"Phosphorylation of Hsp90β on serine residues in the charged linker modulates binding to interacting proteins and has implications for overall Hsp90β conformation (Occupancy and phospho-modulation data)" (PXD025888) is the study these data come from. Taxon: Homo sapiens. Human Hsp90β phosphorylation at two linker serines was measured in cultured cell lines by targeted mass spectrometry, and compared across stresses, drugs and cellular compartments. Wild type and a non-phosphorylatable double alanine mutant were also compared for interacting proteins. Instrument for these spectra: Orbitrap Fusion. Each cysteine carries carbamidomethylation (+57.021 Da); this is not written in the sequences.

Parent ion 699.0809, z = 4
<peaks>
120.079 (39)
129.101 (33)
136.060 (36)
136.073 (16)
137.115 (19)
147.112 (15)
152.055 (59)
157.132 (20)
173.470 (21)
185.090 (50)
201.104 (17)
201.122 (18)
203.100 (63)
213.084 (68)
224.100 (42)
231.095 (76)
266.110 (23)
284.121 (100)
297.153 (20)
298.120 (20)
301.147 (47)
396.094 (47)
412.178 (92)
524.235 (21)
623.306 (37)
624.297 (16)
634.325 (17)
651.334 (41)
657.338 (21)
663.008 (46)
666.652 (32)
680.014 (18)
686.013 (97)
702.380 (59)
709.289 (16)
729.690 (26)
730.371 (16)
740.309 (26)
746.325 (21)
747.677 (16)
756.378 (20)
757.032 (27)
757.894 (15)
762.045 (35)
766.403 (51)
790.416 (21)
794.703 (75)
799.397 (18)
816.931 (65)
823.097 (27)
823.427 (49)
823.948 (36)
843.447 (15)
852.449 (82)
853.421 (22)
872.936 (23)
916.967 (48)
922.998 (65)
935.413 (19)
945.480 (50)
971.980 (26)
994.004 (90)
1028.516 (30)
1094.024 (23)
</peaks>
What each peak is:
y1 +K	147.112
y13^2	702.380
y14^2 +Q	766.403
y15^2 +T	816.931
y16^2 +A	852.449
y17^2 +E	916.967
y18^2 +G	945.480
y19^2 +P	994.004
y19^3	663.008
y22^3 +PMS(ph)	794.703
b2 +DP	213.084
b3 +A	284.121
b4 +Q	412.178
y1-18	129.101
y14-17^2	757.894
y16-18^2	843.447
y20-98^2	1028.516
y21-98^2	1094.024
b3-18	266.110
b7-98	709.289
a2	185.090
int(PAQ)	297.153
int(ATQ)	301.147
int(PMS(ph))	396.094
imm(Y)	136.073
Proposed peptide: DPAQPMS(ph)PGEATQSGARPADRYGLLK
How sure: almost certain
PTMs: phosphorylation on S7
Formula: C115H186N35O42PS
Calculated mass: 2792.2953 Da
Share of listed intensity explained: 49%
Bond coverage: 11 of 25
Source protein: Myb-binding protein 1A (MYBBP1A, Q9BQG0)
Precursor neutral mass: 2792.294 Da